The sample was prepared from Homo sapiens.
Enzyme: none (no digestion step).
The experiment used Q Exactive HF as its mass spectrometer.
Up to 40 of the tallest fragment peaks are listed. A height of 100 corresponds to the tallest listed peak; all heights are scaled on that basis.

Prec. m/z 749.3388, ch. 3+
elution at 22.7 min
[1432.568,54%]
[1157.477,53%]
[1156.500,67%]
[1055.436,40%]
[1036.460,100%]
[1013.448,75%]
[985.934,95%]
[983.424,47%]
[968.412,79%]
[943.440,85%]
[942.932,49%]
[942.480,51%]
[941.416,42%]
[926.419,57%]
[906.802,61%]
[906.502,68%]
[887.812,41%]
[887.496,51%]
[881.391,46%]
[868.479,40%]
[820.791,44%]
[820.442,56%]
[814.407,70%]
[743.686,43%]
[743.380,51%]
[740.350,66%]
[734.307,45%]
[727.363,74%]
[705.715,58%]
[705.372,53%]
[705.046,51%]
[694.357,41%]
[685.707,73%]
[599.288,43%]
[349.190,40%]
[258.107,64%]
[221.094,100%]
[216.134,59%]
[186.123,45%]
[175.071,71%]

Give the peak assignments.
y2 +MA (221.094) | y3 +K (349.190) | y5 +SY (599.288) | y7 +SK (814.407) | y8 +E (943.440) | y17^2 (985.934) | y18^2 +T (1036.460) | b2 +SS (175.071) | b9 (968.412) | b10 +S (1055.436) | b11 +T (1156.500) | b18^2 (1013.448) | y8-17 (926.419) | b3-18 (258.107) | int(SK) (216.134)

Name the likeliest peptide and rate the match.
SSTSYNRGDSTFESKSYKMA
Est. probability: 0.99
Competing matches: none close

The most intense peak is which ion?
m/z 221.094, ion y2, the last 2 residues (MA), charge 1+.

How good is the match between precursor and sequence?
Theory gives m/z 749.3392; the error is then -0.5 ppm.

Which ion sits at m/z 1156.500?
At m/z 1156.500 the ion is b11, which denotes the first 11 residues (SSTSYNRGDST), charge 1+.

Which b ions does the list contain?
b2, b9, b10, b11 and b18.